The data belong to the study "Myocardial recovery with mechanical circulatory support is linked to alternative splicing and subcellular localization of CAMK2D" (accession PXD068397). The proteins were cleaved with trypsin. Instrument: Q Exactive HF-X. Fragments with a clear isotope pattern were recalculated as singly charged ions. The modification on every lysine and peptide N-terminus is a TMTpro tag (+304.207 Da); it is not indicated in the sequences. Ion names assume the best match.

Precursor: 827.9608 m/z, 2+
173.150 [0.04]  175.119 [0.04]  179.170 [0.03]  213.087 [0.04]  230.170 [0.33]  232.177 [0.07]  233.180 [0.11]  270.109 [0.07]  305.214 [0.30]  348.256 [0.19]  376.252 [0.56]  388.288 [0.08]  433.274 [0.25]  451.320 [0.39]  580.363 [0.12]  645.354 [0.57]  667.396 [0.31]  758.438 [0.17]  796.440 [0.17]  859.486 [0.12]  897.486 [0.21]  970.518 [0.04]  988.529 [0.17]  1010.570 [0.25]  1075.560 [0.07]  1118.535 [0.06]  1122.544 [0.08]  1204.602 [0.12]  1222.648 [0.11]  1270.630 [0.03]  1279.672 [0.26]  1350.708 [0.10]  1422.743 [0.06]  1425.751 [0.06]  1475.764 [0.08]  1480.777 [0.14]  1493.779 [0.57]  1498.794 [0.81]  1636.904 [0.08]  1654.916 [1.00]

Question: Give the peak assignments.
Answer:
213.087 → int PD
270.109 → int GPD
305.214 → intact tag
348.256 → a1
376.252 → b1
433.274 → b2
451.320 → y1
580.363 → y2
645.354 → b4
667.396 → y3
758.438 → b5
796.440 → y4
859.486 → b6
897.486 → y5
970.518 → b7-H2O
988.529 → b7
1010.570 → y6
1075.560 → b8
1204.602 → b9
1222.648 → y8
1279.672 → y9
1654.916 → prec

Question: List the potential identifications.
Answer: AGPDLTESEK (firm)

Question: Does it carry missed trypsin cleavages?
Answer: Zero.